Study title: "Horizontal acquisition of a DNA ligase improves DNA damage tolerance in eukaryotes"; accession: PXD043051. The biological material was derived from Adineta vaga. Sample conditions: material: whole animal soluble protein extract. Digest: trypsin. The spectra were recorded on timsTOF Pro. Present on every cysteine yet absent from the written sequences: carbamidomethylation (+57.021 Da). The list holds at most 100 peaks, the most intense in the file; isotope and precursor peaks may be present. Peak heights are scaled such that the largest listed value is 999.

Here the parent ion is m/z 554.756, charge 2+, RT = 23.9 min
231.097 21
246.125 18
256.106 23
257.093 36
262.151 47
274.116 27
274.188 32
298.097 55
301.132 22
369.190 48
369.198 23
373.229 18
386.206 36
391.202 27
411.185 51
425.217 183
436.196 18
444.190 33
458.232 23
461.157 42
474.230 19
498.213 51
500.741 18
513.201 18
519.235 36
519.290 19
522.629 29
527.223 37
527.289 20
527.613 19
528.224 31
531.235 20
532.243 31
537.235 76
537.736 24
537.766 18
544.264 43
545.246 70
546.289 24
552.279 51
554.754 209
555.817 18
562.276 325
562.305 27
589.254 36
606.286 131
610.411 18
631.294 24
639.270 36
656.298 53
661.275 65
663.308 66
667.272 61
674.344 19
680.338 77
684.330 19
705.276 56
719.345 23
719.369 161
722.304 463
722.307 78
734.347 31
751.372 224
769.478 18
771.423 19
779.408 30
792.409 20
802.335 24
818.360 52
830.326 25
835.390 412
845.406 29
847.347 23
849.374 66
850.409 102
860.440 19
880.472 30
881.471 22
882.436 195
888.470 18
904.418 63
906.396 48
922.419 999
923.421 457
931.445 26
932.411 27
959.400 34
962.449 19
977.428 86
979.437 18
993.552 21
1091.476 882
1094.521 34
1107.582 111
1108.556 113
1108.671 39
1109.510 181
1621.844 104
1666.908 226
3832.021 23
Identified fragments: y7 922.419 | y5 722.304 | y7+i 923.421 | y6 835.390 | y4 562.276 | precursor²⁺ 554.754 | y3 425.217 | y4-NH3 545.246 | y7-H2O 904.418 | y5-NH3 705.276 | y6-NH3 818.360 | int. SLCH 498.213 | b3-H2O 369.190 | y2 262.151 | y4-H2O 544.264 | b2 274.116 | b2-H2O 256.106 | b6 847.347 | a2 246.125
Likeliest peptide: WSLCHYSR [near certain]
Mods: only the fixed ones
Calculated mass: 1107.4920 Da
Share of listed intensity explained: 43%
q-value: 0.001